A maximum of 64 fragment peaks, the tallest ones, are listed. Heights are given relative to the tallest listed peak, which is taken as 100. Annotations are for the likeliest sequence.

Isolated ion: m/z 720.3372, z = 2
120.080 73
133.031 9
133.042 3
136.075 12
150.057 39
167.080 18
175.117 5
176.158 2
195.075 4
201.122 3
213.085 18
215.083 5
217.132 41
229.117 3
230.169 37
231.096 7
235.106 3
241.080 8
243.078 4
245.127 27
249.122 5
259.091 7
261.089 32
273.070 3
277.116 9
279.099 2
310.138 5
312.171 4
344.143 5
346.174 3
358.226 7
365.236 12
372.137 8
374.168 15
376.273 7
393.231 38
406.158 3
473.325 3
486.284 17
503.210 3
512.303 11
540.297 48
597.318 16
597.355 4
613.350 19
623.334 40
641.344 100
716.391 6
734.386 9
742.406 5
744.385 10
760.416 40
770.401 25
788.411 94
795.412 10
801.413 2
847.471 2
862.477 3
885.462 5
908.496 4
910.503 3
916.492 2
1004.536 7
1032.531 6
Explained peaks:
641.344 → b3
788.411 → b4
120.080 → immonium F
540.297 → b2
217.132 → int. FP-CO
760.416 → a4
623.334 → b3-H2O
150.057 → y1
393.231 → b1
230.169 → tag ion
261.089 → y2-H2O
245.127 → int. FP
770.401 → b4-H2O
613.350 → a3
374.168 → int. PFE
136.075 → immonium Y
365.236 → a1
512.303 → a2
277.116 → int. FE
241.080 → int. EE-H2O
259.091 → int. EE
1004.536 → a6
231.096 → int. EE-CO
1032.531 → b6
249.122 → int. FT
885.462 → b5
503.210 → int. PFEE
406.158 → int. FEE
346.174 → int. TFP
279.099 → y2
Sequence: [+229.1629]-YFTFPFEEM, 0.99
Chemical formula: C68[13C]4H95N10[15N]O18S
Theoretical neutral mass: 1438.6682 Da
Precursor error: -5.8 ppm
Matched intensity: 78%
Measured neutral mass: 1438.660 Da
Termini: one end was not made by the enzyme

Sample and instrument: The proteins had been digested by trypsin. MS/MS fragmentation: HCD.